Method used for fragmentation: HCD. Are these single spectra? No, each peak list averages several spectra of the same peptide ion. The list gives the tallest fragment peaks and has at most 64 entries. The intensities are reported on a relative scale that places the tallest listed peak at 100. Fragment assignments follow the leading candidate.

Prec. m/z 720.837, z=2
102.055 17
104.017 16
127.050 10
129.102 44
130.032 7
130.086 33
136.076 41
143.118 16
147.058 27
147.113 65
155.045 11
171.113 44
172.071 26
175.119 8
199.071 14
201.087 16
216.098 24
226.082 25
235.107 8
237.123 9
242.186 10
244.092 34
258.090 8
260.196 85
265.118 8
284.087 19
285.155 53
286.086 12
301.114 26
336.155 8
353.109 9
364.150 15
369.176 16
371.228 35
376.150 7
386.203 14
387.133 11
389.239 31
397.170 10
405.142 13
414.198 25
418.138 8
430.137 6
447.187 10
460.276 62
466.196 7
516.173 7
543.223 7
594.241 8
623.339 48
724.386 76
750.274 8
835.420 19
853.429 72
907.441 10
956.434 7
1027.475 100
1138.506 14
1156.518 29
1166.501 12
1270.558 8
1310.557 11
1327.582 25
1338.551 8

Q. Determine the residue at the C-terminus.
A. That is lysine (K).

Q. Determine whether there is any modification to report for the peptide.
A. Affirmative: propionamide on C5.

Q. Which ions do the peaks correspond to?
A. 147.113 is y1 +K; 260.196 is y2 +L; 389.239 is y3 +E; 460.276 is y4 +A; 623.339 is y5 +Y; 724.386 is y6 +T; 853.429 is y7 +E; 1027.475 is y8 +C[Propionamide]; 1156.518 is y9 +E; 1270.558 is y10 +N; 1327.582 is y11 +G; 171.113 is b2 +LG; 285.155 is b3 +N; 414.198 is b4 +E; 129.102 is y1-H2O; 130.086 is y1-NH3; 242.186 is y2-H2O; 371.228 is y3-H2O; 835.420 is y7-H2O; 1138.506 is y9-H2O; 1310.557 is y11-NH3; 397.170 is b4-NH3; 143.118 is a2; 386.203 is a4; 172.071 is GN internal; 201.087 is AE internal; 216.098 is NE-CO internal; 226.082 is NE-H2O internal; 235.107 is YA internal; 237.123 is TY-CO internal; 244.092 is NE internal; 265.118 is TY internal; 301.114 is GNE internal; 336.155 is TYA internal; 364.150 is YAE internal; 387.133 is C[Propionamide]ET-H2O internal; 405.142 is C[Propionamide]ET internal; 418.138 is NEC[Propionamide] internal; 102.055 is imm E; 136.076 is imm Y

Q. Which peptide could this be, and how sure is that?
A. LGNEC[Propionamide]ETYAELK (prob. 99%)